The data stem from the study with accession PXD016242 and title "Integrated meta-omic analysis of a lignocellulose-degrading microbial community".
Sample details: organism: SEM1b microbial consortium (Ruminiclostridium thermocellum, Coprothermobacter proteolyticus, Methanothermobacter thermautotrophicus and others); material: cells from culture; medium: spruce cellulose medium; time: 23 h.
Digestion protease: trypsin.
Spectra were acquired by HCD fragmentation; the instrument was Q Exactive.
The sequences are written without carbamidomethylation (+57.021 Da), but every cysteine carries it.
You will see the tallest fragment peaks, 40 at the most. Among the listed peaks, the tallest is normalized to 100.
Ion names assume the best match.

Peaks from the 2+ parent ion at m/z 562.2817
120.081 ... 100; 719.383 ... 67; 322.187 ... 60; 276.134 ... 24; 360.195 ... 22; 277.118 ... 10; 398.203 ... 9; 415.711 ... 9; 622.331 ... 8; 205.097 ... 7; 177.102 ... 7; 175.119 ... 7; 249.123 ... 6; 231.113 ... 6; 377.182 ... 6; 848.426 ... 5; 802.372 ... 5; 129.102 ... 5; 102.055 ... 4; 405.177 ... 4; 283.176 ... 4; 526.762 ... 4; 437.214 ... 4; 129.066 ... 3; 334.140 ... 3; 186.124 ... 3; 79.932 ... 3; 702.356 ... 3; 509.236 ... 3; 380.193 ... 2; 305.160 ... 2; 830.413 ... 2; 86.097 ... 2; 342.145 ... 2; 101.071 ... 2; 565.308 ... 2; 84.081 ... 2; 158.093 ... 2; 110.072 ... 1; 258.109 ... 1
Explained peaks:
ion	m/z
Imm-K-NH3	84.08
a2+	101.07
Imm-E	102.06
Imm-F	120.08
b2+	129.07
y1-NH3+	158.09
y1+	175.12
internal GF-CO	177.10
internal GK	186.12
internal GF	205.10
internal FE-CO	249.12
b3+	276.13
internal FE	277.12
internal PGK	283.18
y2-NH3+	305.16
y2+	322.19
internal GFE	334.14
y6++	360.20
a4+	377.18
internal PGKD	398.20
b4+	405.18
y7-H2O++	415.71
y3+	437.21
y9++	526.76
y4+	565.31
y5+	622.33
y6-NH3+	702.36
y6+	719.38
b8+	802.37
y7-H2O+	830.41
y7+	848.43
Proposed sequence: AGFEPGKDFR [almost certain]
Modified residues: none | Mass error: +2.7 ppm | Matched intensity: 94% | Bond coverage: 9 of 9 | Taxon: Thermoclostridium stercorarium